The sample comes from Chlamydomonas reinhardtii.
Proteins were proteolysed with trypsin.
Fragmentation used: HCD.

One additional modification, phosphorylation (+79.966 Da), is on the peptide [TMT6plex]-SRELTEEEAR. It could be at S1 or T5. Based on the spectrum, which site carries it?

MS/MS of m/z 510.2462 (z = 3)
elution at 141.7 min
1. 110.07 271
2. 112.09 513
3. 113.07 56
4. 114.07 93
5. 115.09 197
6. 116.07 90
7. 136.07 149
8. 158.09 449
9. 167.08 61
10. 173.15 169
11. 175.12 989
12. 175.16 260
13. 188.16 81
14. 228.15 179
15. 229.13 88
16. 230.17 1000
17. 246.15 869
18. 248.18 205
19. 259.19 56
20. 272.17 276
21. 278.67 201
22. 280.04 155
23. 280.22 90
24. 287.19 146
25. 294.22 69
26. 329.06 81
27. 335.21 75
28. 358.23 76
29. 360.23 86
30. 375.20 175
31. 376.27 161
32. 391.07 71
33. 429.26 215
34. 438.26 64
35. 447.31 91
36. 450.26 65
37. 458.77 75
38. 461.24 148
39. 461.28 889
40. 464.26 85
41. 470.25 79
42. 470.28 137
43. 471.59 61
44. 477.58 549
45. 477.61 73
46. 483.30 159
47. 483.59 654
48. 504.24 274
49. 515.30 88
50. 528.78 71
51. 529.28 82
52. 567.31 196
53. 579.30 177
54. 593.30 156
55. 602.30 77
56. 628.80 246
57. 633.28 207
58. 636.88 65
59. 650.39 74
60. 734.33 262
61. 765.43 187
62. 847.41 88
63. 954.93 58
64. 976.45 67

y6 at 734.33, y7 at 847.41 and y8 at 976.45 can be matched with the modification on S1, but not with it on T5. S1 bears the modification, and the peptide is [TMT6plex]-S[Phospho]RELTEEEAR.

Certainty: very high
Peak labels: 112.09 -> imm(R-NH3), 158.09 -> y1-NH3, 175.12 -> y1, 228.15 -> b2-H3PO4 2+, 229.13 -> y2-NH3, 230.17 -> tag ion, 246.15 -> y2, 375.20 -> y3, 464.26 -> b6-H3PO4 2+, 477.58 -> precursor-H3PO4 3+, 504.24 -> y4, 528.78 -> b7-H3PO4 2+, 529.28 -> b7-H3PO4 2+ 13C, 593.30 -> b8-H3PO4 2+, 633.28 -> y5, 734.33 -> y6, 847.41 -> y7, 976.45 -> y8